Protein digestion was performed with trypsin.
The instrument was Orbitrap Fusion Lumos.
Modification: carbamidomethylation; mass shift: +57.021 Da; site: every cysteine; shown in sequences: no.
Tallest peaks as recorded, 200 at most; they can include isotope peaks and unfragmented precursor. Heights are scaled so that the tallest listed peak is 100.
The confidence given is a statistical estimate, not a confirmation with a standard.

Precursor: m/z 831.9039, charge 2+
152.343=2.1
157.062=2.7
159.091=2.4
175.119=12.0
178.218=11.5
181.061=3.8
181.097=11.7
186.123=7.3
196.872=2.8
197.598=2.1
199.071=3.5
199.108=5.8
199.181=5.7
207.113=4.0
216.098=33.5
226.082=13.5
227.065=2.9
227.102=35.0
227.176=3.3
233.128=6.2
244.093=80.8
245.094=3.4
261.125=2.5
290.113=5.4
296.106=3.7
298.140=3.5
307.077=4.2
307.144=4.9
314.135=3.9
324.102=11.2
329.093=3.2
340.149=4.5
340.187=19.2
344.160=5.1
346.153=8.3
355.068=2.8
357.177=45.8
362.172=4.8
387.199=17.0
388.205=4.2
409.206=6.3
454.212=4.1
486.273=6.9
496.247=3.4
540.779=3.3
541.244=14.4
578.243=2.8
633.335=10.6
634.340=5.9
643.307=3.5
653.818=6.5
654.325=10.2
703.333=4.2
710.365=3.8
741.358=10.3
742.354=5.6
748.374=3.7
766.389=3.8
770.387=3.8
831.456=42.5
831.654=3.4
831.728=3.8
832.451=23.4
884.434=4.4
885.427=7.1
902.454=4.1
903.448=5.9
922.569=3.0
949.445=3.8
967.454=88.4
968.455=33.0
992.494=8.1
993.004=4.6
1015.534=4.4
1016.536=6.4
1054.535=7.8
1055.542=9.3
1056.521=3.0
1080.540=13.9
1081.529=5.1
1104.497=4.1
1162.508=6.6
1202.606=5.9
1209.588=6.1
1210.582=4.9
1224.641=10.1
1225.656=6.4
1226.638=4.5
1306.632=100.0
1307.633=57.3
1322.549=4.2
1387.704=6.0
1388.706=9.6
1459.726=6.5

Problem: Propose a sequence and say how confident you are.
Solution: NEIPEIPESISFCK
Match confidence: near certain

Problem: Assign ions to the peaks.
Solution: int PE-CO (199.108), a2 (216.098), b2-H2O (226.082), b2-NH3 (227.065), int PE (227.102), b2 (244.093), b2 isotope (245.094), y2-NH3 (290.113), y2 (307.144), int PES (314.135), b3-NH3 (340.149), int EIP (340.187), b3 (357.177), y3 (454.212), y9²⁺ (540.779), y4 (541.244), y11²⁺ (653.818), y5 (654.325), y12²⁺ (710.365), y6 (741.358), y8-H2O (949.445), y8 (967.454), y8 isotope (968.455), y9 (1080.540), y11 (1306.632), y11 isotope (1307.633)

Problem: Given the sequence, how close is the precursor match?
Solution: We calculate m/z 831.9058, so the error is -2.3 ppm.

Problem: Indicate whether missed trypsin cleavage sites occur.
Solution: It has none.

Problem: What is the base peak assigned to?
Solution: You are looking at y11 at m/z 1306.632, which corresponds to the last 11 residues (PEIPESISFCK), charge 1+.